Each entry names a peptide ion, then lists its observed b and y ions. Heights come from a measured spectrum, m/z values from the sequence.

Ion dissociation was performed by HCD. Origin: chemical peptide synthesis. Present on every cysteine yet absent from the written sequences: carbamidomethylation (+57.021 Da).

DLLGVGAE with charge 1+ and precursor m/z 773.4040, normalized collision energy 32
- 148.06 (21) = y1
- 219.10 (10) = y2
- 229.12 (51) = b2
- 276.12 (21) = y3
- 342.20 (34) = b3
- 375.19 (17) = y4
- 399.22 (100) = b4
- 432.21 (12) = y5
- 498.29 (12) = b5
- 545.29 (7) = y6

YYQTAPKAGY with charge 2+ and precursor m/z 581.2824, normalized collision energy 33
- 182.08 (8) = y1
- 239.10 (6) = y2
- 268.15 (7) = y5²⁺
- 303.67 (3) = y6²⁺
- 310.14 (2) = y3
- 327.13 (20) = b2
- 418.22 (2) = y8²⁺
- 438.23 (11) = y4
- 455.19 (7) = b3
- 490.75 (3) = b9²⁺
- 535.29 (100) = y5
- 556.24 (2) = b4
- 606.32 (26) = y6
- 707.37 (30) = y7
- 835.43 (13) = y8
- 980.48 (1) = b9
- 998.49 (4) = y9

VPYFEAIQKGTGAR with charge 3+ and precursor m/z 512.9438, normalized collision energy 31
- 175.12 (3) = y1
- 197.13 (9) = b2
- 295.17 (5) = y6²⁺
- 303.18 (4) = y3
- 359.20 (4) = y7²⁺
- 360.19 (2) = b3
- 404.23 (6) = y4
- 415.75 (4) = y8²⁺
- 451.26 (18) = y9²⁺
- 461.25 (51) = y5
- 515.79 (18) = y10²⁺
- 589.32 (100) = y11²⁺
- 636.30 (1) = b5
- 670.85 (76) = y12²⁺
- 707.34 (4) = b6
- 717.40 (24) = y7
- 719.38 (34) = y13²⁺
- 820.42 (1) = b7
- 830.48 (10) = y8
- 901.52 (9) = y9
- 1030.56 (8) = y10
- 1177.63 (5) = y11

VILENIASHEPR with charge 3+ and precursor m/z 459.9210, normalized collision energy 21
- 213.16 (14) = b2
- 272.17 (4) = y2
- 462.24 (4) = y8²⁺
- 526.76 (9) = y9²⁺
- 583.30 (100) = y10²⁺
- 625.31 (2) = y5
- 639.84 (11) = y11²⁺
- 696.34 (2) = y6

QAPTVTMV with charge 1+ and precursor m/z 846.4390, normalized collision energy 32
- 200.10 (31) = b2
- 249.13 (25) = y2
- 297.16 (18) = b3
- 350.17 (16) = y3
- 398.20 (13) = b4
- 449.24 (8) = y4
- 497.27 (22) = b5
- 550.29 (4) = y5
- 598.32 (15) = b6
- 647.34 (100) = y6
- 718.38 (6) = y7
- 729.36 (11) = b7

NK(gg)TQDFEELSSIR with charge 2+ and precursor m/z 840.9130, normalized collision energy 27
- 175.12 (9) = y1
- 357.19 (62) = b2
- 375.24 (10) = y3
- 458.24 (18) = b3
- 462.27 (20) = y4
- 575.35 (15) = y5
- 586.29 (7) = b4
- 701.32 (9) = b5
- 704.39 (14) = y6
- 783.89 (44) = y12²⁺
- 833.44 (21) = y7
- 848.39 (5) = b6
- 977.43 (6) = b7
- 980.50 (24) = y8
- 1095.53 (33) = y9
- 1106.47 (6) = b8
- 1219.56 (6) = b9
- 1223.59 (42) = y10
- 1306.59 (11) = b10
- 1324.64 (100) = y11